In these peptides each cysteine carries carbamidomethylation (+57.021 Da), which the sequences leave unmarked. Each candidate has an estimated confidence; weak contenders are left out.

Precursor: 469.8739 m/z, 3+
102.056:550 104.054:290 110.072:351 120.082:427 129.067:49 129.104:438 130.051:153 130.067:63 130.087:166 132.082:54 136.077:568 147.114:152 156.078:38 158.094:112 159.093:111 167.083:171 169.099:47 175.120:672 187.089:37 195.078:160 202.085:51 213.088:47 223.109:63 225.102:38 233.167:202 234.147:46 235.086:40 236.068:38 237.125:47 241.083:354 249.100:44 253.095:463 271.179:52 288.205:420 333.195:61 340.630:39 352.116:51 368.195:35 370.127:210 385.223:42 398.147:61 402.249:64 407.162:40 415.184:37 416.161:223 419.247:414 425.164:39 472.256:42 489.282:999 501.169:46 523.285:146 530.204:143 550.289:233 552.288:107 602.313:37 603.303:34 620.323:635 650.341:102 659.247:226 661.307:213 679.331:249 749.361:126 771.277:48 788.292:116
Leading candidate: N(deam)HYNEEMSNLR (firm, 99%)
Calculated mass: 1406.5885 Da
Cleavages seen: 9 of 10
Protein: Desmoplakin (DSP, P15924)
Protein positions: 1197-1207
Protein's organism: Homo sapiens
Neutral mass: 1406.600 Da
Order not shown by the fragments: N1-H2
What each peak is: E immonium at 102.06, M immonium at 104.05, H immonium at 110.07, Y immonium at 136.08, y1-NH3 at 158.09, y1 at 175.12, internal SN at 202.09, a2 at 225.10, b2-H2O at 235.09, b2-NH3 at 236.07, b2 at 253.10, y2-NH3 at 271.18, y2 at 288.21, y3-NH3 at 385.22, b3-H2O at 398.15, y3 at 402.25, internal YNE at 407.16, b3 at 416.16, y4-NH3 at 472.26, y4 at 489.28, b4 at 530.20, y5-H2O at 602.31, y5-NH3 at 603.30, y5 at 620.32, b5 at 659.25, y6 at 749.36, b6 at 788.29

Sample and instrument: This one is from Homo sapiens. Conditions of this sample: material: cell line. Enzymatic digestion was performed using trypsin. Fragmentation = HCD.